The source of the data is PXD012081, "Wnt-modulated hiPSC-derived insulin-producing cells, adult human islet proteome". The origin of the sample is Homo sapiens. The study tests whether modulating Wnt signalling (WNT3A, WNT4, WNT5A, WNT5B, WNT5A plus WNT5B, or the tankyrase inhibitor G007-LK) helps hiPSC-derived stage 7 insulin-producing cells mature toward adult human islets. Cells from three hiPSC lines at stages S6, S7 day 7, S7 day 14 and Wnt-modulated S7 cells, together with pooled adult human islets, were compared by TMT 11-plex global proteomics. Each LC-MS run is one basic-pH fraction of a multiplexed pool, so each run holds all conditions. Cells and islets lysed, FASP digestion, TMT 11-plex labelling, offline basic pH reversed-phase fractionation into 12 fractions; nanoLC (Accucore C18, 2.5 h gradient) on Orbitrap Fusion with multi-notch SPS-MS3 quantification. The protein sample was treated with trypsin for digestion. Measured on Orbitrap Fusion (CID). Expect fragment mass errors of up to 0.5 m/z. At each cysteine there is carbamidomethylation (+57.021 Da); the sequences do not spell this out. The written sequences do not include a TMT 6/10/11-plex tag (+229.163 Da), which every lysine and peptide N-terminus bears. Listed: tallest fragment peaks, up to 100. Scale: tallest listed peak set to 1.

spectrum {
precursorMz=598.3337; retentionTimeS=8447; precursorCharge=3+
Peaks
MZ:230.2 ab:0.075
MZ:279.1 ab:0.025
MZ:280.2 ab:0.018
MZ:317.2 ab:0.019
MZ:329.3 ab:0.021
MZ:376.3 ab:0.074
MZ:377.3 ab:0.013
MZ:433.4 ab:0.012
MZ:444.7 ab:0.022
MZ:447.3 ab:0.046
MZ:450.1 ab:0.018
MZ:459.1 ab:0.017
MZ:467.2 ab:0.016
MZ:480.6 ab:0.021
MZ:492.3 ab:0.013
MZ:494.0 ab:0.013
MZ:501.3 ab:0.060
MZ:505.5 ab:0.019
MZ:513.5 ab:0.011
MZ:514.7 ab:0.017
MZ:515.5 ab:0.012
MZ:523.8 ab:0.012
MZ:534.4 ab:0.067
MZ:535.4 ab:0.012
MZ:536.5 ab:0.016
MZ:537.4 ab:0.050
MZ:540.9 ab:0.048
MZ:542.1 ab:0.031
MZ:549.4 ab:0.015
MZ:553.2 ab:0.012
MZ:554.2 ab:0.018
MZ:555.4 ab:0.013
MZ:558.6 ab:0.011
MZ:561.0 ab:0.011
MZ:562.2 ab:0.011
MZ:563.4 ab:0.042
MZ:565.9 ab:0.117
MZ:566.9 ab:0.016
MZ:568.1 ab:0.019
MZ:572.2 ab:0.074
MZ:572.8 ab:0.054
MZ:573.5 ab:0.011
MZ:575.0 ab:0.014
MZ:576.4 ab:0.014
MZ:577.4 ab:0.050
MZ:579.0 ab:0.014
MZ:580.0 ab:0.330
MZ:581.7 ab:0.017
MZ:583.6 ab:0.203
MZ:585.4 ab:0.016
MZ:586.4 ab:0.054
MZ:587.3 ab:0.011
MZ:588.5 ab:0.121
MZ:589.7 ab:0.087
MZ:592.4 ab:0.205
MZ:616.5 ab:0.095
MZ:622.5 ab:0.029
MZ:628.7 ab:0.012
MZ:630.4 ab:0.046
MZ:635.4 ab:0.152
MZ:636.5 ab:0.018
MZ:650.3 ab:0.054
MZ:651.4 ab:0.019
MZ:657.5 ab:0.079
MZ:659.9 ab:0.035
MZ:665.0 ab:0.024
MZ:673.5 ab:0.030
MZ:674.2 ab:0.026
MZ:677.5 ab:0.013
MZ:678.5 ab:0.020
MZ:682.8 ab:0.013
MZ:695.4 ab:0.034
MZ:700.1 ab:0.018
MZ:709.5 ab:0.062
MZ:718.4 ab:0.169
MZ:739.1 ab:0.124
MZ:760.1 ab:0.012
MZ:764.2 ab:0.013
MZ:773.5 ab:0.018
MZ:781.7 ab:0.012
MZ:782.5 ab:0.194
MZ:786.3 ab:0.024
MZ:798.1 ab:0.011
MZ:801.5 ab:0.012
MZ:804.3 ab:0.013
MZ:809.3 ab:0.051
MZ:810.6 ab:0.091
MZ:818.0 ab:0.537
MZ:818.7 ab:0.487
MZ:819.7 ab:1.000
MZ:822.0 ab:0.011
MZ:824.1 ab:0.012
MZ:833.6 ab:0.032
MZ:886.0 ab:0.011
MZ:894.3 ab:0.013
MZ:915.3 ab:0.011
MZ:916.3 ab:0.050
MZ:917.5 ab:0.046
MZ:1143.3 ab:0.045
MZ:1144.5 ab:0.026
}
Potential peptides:
1. SYGIPFIETSAK with a sodium ion in place of a proton (+21.982 Da) (unlocalised) 0.40
Measured neutral mass: 1791.979 Da
Ions assigned:
376.3	y_1
447.3	y_2
534.4	y_3
635.4	y_4
657.5	y_10(2+)
739.1	y_11(2+)
537.4	b_3
650.3	b_4
580.0	b_8(2+)
630.4	b_9(2+)
709.5	b_11(2+)
592.4	prec-H2O(3+)
377.3	y_1 isotope
535.4	y_3 isotope
636.5	y_4 isotope
651.4	b_4 isotope